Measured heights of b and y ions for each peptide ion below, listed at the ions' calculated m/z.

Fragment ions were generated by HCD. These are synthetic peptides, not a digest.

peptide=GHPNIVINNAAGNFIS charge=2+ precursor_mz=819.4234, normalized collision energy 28
110.071|3.0 imm H
195.088|30.0 b2
219.134|12.0 y2
366.202|4.0 y3
406.183|5.0 b4
480.257|12.0 b9^2
515.775|28.0 b10^2
519.267|16.0 b5
551.294|12.0 b11^2
579.804|9.0 b12^2
608.304|4.0 y6
618.336|26.0 b6
636.826|21.0 b13^2
679.341|6.0 y7
710.360|100.0 b14^2
731.420|24.0 b7
766.902|7.0 b15^2
790.913|5.0 y15^2
845.463|8.0 b8
907.427|2.0 y9
959.506|9.0 b9
1030.543|21.0 b10
1101.580|22.0 b11
1158.601|11.0 b12
1272.644|17.0 b13
1419.713|15.0 b14

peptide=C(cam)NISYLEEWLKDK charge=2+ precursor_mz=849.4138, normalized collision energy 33
147.113|8.0 y1
262.140|17.0 y2
275.081|100.0 b2
388.165|28.0 b3
390.235|21.0 y3
475.197|8.0 b4
503.319|16.0 y4
638.260|3.0 b5
655.835|1.0 y10^2
689.398|19.0 y5
712.377|3.0 y11^2
818.441|12.0 y6
880.387|1.0 b7
947.483|20.0 y7
1060.567|24.0 y8
1223.631|21.0 y9
1310.663|50.0 y10
1423.747|11.0 y11

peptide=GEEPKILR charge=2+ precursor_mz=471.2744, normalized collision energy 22
175.119|8.0 y1
187.071|47.0 b2
288.203|5.0 y2
313.721|60.0 y5^2
316.114|19.0 b3
378.242|28.0 y6^2
401.287|9.0 y3
442.764|4.0 y7^2
529.382|4.0 y4
626.435|100.0 y5
654.346|3.0 b6
755.477|20.0 y6
767.430|6.0 b7

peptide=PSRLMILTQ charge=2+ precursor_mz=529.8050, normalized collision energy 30
147.076|100.0 y1
248.124|99.0 y2
293.163|13.0 b5^2
349.705|15.0 b6^2
361.208|4.0 y3
406.247|8.0 b7^2
456.770|20.0 b8^2
585.318|19.0 b5
698.402|49.0 b6
811.486|77.0 b7
912.534|46.0 b8

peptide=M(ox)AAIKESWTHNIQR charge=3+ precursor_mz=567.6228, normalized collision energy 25
175.119|15.4 y1
219.080|38.5 b2
290.117|30.8 b3
334.185|38.5 y5^2
384.709|15.4 y6^2
416.262|15.4 y3
521.265|23.1 y8^2
530.305|46.1 y4
585.786|30.8 y9^2
586.282|30.8 b10^2
643.303|15.4 b11^2
649.834|69.2 y10^2
667.363|38.5 y5
699.845|15.4 b12^2
706.376|76.9 y11^2
741.894|100.0 y12^2
768.411|15.4 y6
777.413|23.1 y13^2

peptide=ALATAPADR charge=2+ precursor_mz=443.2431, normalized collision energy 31
175.119|21.9 y1
185.128|53.1 b2
229.622|6.2 y4^2
256.166|12.5 b3
357.213|6.2 b4
458.236|65.6 y4
529.273|34.4 y5
630.321|53.1 y6
701.358|100.0 y7

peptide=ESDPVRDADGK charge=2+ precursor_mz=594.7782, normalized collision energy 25
147.113|15.0 y1
204.134|89.0 y2
217.082|3.0 b2
319.161|4.0 y3
332.109|6.0 b3
390.198|19.0 y4
429.227|100.0 y8^2
486.741|12.0 y9^2
505.225|3.0 y5
530.257|17.0 y10^2
661.326|3.0 y6
799.358|18.0 b7
857.448|22.0 y8
870.395|3.0 b8
972.474|2.0 y9
985.422|85.0 b9
1042.444|8.0 b10